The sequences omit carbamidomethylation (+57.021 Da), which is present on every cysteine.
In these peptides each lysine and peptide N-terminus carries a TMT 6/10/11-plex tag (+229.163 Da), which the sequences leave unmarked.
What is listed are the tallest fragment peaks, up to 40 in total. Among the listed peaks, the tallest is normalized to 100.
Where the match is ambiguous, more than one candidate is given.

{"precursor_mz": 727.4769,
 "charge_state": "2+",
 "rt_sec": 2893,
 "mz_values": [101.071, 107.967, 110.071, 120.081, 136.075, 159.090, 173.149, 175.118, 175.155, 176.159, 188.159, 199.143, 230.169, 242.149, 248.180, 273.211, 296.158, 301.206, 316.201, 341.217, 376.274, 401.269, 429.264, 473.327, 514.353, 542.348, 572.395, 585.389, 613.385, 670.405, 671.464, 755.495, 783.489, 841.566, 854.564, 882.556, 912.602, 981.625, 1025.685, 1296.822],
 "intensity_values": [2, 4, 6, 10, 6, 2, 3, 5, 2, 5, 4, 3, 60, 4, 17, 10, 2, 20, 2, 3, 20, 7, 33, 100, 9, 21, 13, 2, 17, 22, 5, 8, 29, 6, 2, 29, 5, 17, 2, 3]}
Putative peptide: AQLAGLVVPK
Estimated confidence: 0.99
Mods: only the fixed ones
Molecular formula: C62[13C]8H122N14[15N]2O16
Calculated mass: 1452.9434 Da
Precursor mass error: -2.8 ppm
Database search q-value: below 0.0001
Residues the ladder does not order: none
Ions assigned: y1 (376.274) | y2 (473.327) | y3 (572.395) | y4 (671.464) | y6 (841.566) | y7 (912.602) | y8 (1025.685) | b1 (301.206) | b2 (429.264) | b3 (542.348) | b4 (613.385) | b5 (670.405) | b6 (783.489) | b7 (882.556) | b8 (981.625) | a1 (273.211) | a2 (401.269) | a3 (514.353) | a4 (585.389) | a6 (755.495) | a7 (854.564) | internal VV (199.143) | internal QL (242.149) | internal AGLV (341.217) | immonium Q (101.071) | cleaved tag (230.169)

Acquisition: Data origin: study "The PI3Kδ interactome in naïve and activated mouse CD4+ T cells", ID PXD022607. The sample was sourced from Mus musculus. Recorded for this sample: material: CD4+ T cell blasts; extract: streptavidin affinity purification; mixed: p110δ-AviTag vs control pull-down, unstimulated vs TCR-stimulated. For digestion, trypsin was used. MS/MS on Q Exactive Plus, fragmentation by HCD.